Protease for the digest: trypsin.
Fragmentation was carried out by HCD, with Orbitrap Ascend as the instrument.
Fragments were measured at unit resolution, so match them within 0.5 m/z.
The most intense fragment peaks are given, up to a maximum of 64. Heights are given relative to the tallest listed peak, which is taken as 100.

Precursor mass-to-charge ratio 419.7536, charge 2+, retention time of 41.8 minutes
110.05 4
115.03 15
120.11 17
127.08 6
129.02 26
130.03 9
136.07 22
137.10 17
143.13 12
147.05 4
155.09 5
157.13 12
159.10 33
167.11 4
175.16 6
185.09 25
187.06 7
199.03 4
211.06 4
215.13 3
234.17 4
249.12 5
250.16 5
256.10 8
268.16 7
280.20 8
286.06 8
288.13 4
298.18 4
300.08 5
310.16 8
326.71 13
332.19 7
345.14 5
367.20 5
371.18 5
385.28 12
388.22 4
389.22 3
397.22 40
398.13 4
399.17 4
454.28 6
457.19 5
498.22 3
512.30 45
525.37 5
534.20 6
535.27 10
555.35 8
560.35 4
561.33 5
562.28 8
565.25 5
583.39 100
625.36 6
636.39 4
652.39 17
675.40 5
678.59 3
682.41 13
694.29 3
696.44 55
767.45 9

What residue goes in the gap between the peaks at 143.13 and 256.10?
The peaks are 112.97 apart, matching leucine or isoleucine (L/I) with residue mass 113.08.

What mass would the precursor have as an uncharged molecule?
837.493 Da, where the mass equals 2 times (m/z − 1.00728).

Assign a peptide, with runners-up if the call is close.
AALADVLR[Label:13C(6)15N(4)]
Confidence: near certain

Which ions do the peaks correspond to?
185.09 y1 | 298.18 y2 | 397.22 y3 | 512.30 y4 | 583.39 y5 | 696.44 y6 | 767.45 y7 | 143.13 b2 | 256.10 b3 | 167.11 y1-H2O | 280.20 y2-H2O | 565.25 y5-H2O | 636.39 b7-H2O | 115.03 a2 | 398.13 y3+i

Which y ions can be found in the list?
y1, y2, y3, y4, y5, y6 and y7.